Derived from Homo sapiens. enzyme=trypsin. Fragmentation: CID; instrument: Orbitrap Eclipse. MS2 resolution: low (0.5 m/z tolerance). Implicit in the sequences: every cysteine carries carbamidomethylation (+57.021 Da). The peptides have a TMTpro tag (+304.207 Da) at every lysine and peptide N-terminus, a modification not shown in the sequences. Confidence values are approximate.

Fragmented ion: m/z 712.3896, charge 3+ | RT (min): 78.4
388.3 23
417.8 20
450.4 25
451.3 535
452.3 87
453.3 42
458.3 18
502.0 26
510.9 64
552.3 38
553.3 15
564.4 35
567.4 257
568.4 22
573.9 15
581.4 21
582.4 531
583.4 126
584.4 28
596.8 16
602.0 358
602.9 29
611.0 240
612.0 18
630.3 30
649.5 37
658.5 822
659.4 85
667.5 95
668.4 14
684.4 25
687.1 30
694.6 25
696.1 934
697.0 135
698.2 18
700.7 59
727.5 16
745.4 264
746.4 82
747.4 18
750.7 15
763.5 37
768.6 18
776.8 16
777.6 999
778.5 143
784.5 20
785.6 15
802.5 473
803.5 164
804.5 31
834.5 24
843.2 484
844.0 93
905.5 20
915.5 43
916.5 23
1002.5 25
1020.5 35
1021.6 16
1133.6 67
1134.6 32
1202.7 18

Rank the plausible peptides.
TVEEAADLSLGYMK (confident)

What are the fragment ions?
451.3 y1 | 582.4 y2 | 745.4 y3 | 802.5 y4 | 915.5 y5 | 763.5 b4 | 834.5 b5 | 905.5 b6 | 1020.5 b7 | 510.9 b7 2+ | 1133.6 b8 | 567.4 b8 2+ | 611.0 b9 2+ | 667.5 b10 2+ | 696.1 b11 2+ | 777.6 b12 2+ | 843.2 b13 2+ | 564.4 y2-H2O | 784.5 y4-H2O | 602.0 b9-H2O 2+ | 658.5 b10-H2O 2+ | 452.3 y1 isotope | 583.4 y2 isotope | 746.4 y3 isotope | 803.5 y4 isotope | 916.5 y5 isotope | 1021.6 b7 isotope | 1134.6 b8 isotope

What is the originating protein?
Isoaspartyl peptidase/L-asparaginase (ASRGL1, Q7L266), residues 243 to 256.

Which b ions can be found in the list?
b4, b5, b6, b7, b8, b9, b10, b11, b12 and b13.

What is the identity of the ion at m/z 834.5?
Ion b5 is the peak at m/z 834.5: the first 5 residues (TVEEA), charge 1+.

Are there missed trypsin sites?
None present.